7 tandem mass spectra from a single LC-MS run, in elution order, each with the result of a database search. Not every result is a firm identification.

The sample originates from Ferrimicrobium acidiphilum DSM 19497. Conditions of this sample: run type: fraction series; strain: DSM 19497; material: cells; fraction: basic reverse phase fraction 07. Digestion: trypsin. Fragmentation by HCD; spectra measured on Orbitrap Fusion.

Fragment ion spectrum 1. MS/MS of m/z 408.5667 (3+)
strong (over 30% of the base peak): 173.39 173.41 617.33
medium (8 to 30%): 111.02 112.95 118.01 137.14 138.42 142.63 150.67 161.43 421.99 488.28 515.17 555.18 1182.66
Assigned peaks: y4 488.28, y5 +E 617.33
Top hit: RIHSIELAER
P(correct): 0.60
Also possible: nothing close

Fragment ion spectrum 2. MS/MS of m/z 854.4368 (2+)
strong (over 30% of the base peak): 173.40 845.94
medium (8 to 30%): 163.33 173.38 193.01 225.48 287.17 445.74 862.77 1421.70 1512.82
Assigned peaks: y13 1421.70, b3 +KGT 287.17, p-NH3²⁺ 845.94
Top hit: KGTPYEVATQGSVNTR
P(correct): 0.60
Also possible: nothing close

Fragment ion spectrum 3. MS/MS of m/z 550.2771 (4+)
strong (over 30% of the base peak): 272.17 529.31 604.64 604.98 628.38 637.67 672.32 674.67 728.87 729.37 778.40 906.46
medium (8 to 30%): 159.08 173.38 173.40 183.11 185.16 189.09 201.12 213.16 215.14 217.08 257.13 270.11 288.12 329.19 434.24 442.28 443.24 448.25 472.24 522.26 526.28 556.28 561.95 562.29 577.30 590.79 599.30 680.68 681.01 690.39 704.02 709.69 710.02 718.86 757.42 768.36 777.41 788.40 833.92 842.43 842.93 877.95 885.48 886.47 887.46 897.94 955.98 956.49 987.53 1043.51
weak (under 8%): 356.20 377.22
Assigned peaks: y3 +TTR 377.22, y4 +A 448.25, y5 +E 577.30, y6 +I 690.39, y7 +S 777.41, y8 +E 906.46, y9 +H 1043.51, y9²⁺ 522.26, y10²⁺ +H 590.79, y11²⁺ +Y 672.32, y12²⁺ +L 728.87, y13²⁺ +V 778.40, y14²⁺ +Q 842.43, y14³⁺ 561.95, y15²⁺ +A 877.95, y16³⁺ +G 604.64, y17³⁺ +V 637.67, y18³⁺ +E 680.68, y19³⁺ +S 709.69, b2 +AS 159.08, b3 +E 288.12, y14-NH3²⁺ 833.92, y16-NH3²⁺ 897.94, b3-H2O 270.11, internal-SI-H2O 183.11, internal-VL-CO 185.16, internal-SE-CO 189.09, internal-SI 201.12, internal-VL 213.16, internal-SE 217.08, internal-GAQ 257.13, internal-VGAQ 356.20, y14³⁺ isotope 562.29, y16³⁺ isotope 604.98, y18³⁺ isotope 681.01, y19³⁺ isotope 710.02, y12²⁺ isotope 729.37, y14²⁺ isotope 842.93
Top hit: ASEVGAQVLYHHESIEATTR
P(correct): 0.99
Also possible: nothing close
Species: Ferrimicrobium acidiphilum | Residues the ladder does not order: T18-R20
Looks chimeric with: LTQEVSLPGR, charge 2, m/z 550.31; its peaks: b2 215.14, y3 329.19, y4 442.28, b4 472.24, y5 529.31, y6 628.38, y7 757.42, y8 885.48

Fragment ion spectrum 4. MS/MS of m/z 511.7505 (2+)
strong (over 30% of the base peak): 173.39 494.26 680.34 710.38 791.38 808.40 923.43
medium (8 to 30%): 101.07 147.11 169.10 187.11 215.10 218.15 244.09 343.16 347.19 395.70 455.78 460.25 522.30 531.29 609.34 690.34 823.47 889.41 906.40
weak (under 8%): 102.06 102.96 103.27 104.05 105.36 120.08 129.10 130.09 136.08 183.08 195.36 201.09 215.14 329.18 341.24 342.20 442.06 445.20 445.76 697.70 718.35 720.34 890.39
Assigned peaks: y1 +K 147.11, y2 +A 218.15, y3 +E 347.19, y4 +F 494.26, y5 +W 680.34, y6 +Q 808.40, y7 +D 923.43, b2 +VD 215.10, b3 +Q 343.16, y1-H2O 129.10, y1-NH3 130.09, y3-H2O 329.18, y6-NH3 791.38, y6-H2O²⁺ 395.70, y7-NH3 906.40, a2 187.11, internal-EA-H2O 183.08, internal-EA 201.09, internal-DQ 244.09, imm(Q) 101.07, imm(E) 102.06, imm(F) 120.08
Top hit: VDQWFEAK
P(correct): 0.99
Also possible: nothing close
Species: Ferrimicrobium acidiphilum | Residues the ladder does not order: none

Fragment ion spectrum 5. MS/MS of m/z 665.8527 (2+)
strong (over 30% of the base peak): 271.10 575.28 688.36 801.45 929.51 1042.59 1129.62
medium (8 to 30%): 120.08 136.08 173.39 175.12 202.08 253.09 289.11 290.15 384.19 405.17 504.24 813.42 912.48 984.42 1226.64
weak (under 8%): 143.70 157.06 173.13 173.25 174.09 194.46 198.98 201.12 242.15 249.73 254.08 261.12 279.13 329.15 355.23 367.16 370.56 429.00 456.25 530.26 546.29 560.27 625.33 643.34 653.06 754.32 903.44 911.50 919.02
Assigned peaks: y1 +R 175.12, y2 +D 290.15, y3 +D 405.17, y4 +V 504.24, y5 +A 575.28, y6 +L 688.36, y7 +L 801.45, y8 +Q 929.51, y9 +I 1042.59, y10 +S 1129.62, b2 +NS 202.08, b3 +S 289.11, b5 +IQ 530.26, b6 +L 643.34, y8-H2O 911.50, y8-NH3 912.48, y8-H2O²⁺ 456.25, b3-H2O 271.10, b4-H2O 384.19, b6-H2O 625.33, a2 174.09, a3 261.12, internal-SI-CO 173.13, internal-SI 201.12, internal-IQ 242.15, internal-IQL 355.23
Top hit: NSSIQLLAVDDR
P(correct): 0.99
Also possible: nothing close
Species: Ferrimicrobium acidiphilum | Residues the ladder does not order: N1-S2

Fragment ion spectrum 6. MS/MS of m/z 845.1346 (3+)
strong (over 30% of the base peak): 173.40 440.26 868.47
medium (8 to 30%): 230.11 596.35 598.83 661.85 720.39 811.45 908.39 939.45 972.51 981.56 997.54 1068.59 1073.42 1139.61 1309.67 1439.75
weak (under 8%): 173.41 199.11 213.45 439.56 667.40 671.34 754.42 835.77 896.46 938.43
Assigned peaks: y4 440.26, y6 +GV 596.35, y7 +A 667.40, y8 +S 754.42, y9 +G 811.45, y10 +G 868.47, y11 +L 981.56, b10 997.54, b11 +A 1068.59, b12 +A 1139.61, b13²⁺ +G 598.83, b16 +SGV 1439.75, b16²⁺ 720.39, b15-H2O²⁺ 661.85
Top hit: TAAIVGAHYLAAGSGVLLGGSAGVPPAR
P(correct): 0.90
Also possible: nothing close
Species: Ferrimicrobium acidiphilum | Residues the ladder does not order: T1-L10, S14-V16, G23-V24, P25-R28

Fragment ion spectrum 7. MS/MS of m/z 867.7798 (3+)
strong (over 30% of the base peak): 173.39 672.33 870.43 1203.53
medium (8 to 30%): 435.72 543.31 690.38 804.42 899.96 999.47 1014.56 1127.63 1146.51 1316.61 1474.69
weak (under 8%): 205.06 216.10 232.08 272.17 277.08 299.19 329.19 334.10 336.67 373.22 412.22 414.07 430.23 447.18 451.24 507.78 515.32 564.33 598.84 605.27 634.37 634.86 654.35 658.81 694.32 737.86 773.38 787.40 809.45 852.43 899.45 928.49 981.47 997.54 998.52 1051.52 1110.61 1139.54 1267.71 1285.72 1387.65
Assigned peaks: y2 +PR 272.17, y3 +T 373.22, y6 +PSD 672.33, y6²⁺ 336.67, y7 +T 773.38, y8 +P 870.43, y8²⁺ 435.72, y9 +E 999.47, y10 +M(ox) 1146.51, y11 +G 1203.53, y12 +L 1316.61, y12²⁺ 658.81, y13 +A 1387.65, y13²⁺ 694.32, y14 +S 1474.69, y17²⁺ +PLI 899.45, b4 430.23, b5 +I 543.31, b6 +F 690.38, b7 +N 804.42, b9 +PL 1014.56, b10 +I 1127.63, b12 +SA 1285.72, y8-H2O 852.43, y9-H2O 981.47, y11-CH4SO 1139.54, b4-H2O 412.22, b7-NH3 787.40, b9-NH3 997.54, b10-NH3 1110.61, b12-H2O 1267.71, internal-GM(ox) 205.06, internal-M(ox)E 277.08, internal-GM(ox)E 334.10, y17²⁺ isotope 899.96
Top hit: LTTNIFNPLISALGM(ox)EPTPSDTPR
P(correct): 0.99
Also possible: nothing close
Species: Ferrimicrobium acidiphilum | Residues the ladder does not order: L1-N4, P8-L9, P19-D21, P23-R24